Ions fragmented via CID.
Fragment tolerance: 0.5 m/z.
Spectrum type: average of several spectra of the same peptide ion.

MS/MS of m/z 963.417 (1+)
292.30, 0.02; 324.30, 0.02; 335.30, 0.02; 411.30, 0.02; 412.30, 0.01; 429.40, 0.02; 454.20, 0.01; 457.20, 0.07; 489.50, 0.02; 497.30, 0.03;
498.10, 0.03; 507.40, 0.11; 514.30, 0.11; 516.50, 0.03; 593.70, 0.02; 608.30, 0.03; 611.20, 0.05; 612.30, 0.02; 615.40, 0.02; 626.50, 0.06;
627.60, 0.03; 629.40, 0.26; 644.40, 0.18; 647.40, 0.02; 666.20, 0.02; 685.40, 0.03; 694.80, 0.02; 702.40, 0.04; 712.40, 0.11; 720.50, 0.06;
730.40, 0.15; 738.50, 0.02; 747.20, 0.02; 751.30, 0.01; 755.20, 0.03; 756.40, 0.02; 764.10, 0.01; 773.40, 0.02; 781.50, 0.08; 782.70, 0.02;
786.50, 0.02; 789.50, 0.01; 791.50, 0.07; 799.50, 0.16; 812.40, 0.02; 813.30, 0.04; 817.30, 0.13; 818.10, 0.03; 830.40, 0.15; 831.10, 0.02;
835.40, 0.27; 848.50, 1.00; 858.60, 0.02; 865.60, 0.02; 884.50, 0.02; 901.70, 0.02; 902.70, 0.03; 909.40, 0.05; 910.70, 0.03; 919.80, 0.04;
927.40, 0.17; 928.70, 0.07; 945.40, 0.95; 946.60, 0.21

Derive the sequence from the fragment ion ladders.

Precursor m/z 963.417, charge 1+, neutral mass 962.410 Da.

y series, C-terminal residue first, counted from water plus a proton (19.018):
y 507.40: +488.38 = a gap that this step does not resolve
y 644.40: +137.00 = H
y 791.50: +147.10 = F
y 848.50: +57.00 = G
End of the y ladder to MH+: 114.92 = D

From a start of one proton (1.007), the b ions read from the N-terminal end:
b 514.30: +513.29 = a gap that this step does not resolve
b 629.40: +115.10 = D
b 730.40: +101.00 = T
b 817.30: +86.90 = S
Delta (MH+ - H2O - last b): 128.11 = K/Q

Across the two ladders, b 514.30 to the complement of y 507.40: 57.28 = G

We match the spectrum to DGFHGDTSK, calculated mass 962.409 Da. The masses do not tell K from Q, so that choice is not read from the ladders.

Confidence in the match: 0.99
Fragment annotation: y5 (507.40) | b5 (514.30) | b6 (629.40) | y6 (644.40) | b7-H2O (712.40) | b7 (730.40) | y7 (791.50) | b8-H2O (799.50) | b8 (817.30) | y8-H2O (830.40) | y8 (848.50) | p-H2O (945.40)